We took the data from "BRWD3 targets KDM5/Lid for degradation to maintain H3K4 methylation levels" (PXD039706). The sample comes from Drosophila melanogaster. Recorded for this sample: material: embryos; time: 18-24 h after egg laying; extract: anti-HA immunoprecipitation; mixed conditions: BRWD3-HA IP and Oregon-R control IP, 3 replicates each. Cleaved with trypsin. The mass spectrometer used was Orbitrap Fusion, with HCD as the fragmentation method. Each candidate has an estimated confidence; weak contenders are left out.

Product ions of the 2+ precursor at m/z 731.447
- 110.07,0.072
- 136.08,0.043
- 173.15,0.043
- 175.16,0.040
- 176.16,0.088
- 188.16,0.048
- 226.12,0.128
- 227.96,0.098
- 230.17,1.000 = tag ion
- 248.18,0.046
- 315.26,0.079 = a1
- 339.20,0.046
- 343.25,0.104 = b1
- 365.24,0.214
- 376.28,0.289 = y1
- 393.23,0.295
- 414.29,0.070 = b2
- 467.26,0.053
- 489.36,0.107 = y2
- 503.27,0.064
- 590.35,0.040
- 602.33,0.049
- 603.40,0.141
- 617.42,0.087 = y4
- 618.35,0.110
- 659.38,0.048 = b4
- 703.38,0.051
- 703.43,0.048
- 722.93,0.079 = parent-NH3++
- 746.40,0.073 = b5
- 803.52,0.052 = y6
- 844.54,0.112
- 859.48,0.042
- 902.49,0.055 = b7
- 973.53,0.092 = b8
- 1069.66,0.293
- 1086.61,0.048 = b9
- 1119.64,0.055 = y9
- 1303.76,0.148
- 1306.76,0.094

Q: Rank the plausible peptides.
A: [TMT6plex]-IAMNSVGAIK[TMT6plex], 99%

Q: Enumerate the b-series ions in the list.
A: b1, b2, b4, b5, b7, b8 and b9.

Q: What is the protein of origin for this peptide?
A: Uncharacterized protein, isoform T (10737, B7YZL3), residues 301 to 310 (other genes whose proteins hold it: 2).

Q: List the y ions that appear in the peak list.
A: y1, y2, y4, y6 and y9.

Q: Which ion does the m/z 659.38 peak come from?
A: m/z 659.38 is assigned as b4, that is, the first 4 residues (IAMN), charge 1+.